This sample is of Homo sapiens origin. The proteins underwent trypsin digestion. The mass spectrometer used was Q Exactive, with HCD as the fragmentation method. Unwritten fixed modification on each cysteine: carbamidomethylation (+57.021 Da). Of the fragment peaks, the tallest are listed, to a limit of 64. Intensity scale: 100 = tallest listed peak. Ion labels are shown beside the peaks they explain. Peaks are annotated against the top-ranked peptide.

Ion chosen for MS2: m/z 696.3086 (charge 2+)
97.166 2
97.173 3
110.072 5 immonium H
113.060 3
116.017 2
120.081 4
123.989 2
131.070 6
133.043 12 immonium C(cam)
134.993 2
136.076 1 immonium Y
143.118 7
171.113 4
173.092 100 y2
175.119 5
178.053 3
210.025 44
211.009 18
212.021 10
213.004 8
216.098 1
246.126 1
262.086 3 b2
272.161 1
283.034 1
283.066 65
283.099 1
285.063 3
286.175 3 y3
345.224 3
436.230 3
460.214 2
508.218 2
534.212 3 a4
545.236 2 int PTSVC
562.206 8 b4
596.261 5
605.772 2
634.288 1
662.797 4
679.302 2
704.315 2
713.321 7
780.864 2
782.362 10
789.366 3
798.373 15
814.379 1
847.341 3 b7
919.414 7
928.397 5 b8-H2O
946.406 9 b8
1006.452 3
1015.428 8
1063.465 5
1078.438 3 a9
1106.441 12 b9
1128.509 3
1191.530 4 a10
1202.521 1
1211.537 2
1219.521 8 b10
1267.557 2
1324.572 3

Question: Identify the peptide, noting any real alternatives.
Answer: {"TCYHPTSVCLPG": "very high, 99%"}